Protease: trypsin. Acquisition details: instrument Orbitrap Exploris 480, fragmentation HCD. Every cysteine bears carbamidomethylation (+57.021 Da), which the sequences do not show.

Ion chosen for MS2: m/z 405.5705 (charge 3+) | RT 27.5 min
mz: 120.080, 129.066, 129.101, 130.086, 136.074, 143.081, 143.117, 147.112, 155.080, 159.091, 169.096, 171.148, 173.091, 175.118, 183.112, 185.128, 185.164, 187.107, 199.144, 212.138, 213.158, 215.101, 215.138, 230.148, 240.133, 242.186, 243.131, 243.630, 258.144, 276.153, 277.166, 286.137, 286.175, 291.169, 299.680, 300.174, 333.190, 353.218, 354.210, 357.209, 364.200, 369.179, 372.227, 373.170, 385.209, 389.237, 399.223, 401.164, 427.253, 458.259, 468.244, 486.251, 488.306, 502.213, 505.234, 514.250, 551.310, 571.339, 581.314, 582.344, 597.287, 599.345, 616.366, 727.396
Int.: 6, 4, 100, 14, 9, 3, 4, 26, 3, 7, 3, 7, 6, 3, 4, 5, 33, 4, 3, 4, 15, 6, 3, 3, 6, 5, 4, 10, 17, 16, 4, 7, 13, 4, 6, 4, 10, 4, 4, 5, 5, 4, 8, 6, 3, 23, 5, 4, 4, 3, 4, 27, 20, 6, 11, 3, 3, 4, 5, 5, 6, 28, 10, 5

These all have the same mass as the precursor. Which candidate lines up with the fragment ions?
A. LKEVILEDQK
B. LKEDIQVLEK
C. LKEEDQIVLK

B, that is, LKEDIQVLEK. Ion types: b and y; matched: 3 for A, 13 for B and 3 for C.

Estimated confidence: 99%
Matched peaks:
* 147.11 = y1
* 276.15 = y2
* 389.24 = y3
* 488.31 = y4
* 616.37 = y5
* 551.31 = y9++
* 242.19 = b2
* 486.25 = b4
* 243.63 = b4++
* 599.35 = b5
* 300.17 = b5++
* 727.40 = b6
* 364.20 = b6++
* 129.10 = y1-H2O
* 130.09 = y1-NH3
* 258.14 = y2-H2O
* 299.68 = y5-H2O++
* 353.22 = b3-H2O
* 468.24 = b4-H2O
* 291.17 = b5-H2O++
* 458.26 = a4
* 571.34 = a5
* 373.17 = KED internal